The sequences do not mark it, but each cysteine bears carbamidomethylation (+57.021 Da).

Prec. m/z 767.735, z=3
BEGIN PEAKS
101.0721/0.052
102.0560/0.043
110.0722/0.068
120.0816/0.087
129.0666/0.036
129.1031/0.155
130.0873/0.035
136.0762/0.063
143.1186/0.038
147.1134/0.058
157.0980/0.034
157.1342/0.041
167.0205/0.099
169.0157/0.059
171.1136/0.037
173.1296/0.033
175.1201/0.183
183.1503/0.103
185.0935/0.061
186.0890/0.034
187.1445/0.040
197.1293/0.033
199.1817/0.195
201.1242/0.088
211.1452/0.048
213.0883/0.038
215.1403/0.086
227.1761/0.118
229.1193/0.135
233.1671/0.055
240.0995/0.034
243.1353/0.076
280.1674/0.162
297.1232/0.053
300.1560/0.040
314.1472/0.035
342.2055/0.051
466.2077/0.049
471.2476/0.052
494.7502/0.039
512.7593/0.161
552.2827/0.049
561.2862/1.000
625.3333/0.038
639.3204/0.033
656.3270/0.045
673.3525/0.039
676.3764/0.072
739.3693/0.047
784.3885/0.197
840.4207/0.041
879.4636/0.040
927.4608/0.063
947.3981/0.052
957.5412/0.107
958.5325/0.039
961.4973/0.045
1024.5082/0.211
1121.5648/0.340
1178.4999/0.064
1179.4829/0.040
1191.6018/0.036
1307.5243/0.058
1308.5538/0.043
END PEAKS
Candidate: VELEGQQPISVPPSTNSTVYR
Confidence: near certain, 99%
Runners-up: n/a
Mods: none | Formula: C100H161N27O35 | Theoretical neutral mass: 2300.1648 Da | Share of listed intensity explained: 60% | Bonds covered: 11 of 20 | Species: Homo sapiens | Residues whose order the peaks leave open: V1-E2, G5-Q6, P8-V11, T15-N16, S17-Y20
Fragment annotation: 175.1201: y1 +R | 625.3333: y5 | 840.4207: y7 +TN | 927.4608: y8 +S | 1024.5082: y9 +P | 512.7593: y9^2+ | 1121.5648: y10 +P | 561.2862: y10^2+ | 229.1193: b2 +VE | 342.2055: b3 +L | 471.2476: b4 +E | 656.3270: b6 +GQ | 784.3885: b7 +Q | 552.2827: y10-H2O^2+ | 201.1242: a2 | 157.0980: int PS-CO | 183.1503: int PI-CO | 185.0935: int PS | 186.0890: int GQ | 197.1293: int VP | 211.1452: int PI | 215.1403: int EL-CO | 243.1353: int EL | 300.1560: int LEG | 314.1472: int GQQ | 101.0721: imm(Q) | 102.0560: imm(E) | 136.0762: imm(Y)

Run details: Sample from Homo sapiens. Proteins analysed by LC-MS/MS on a Q Exactive. Experimental condition: method: Q Exactive, LC-MS/MS. Dissociation method: HCD.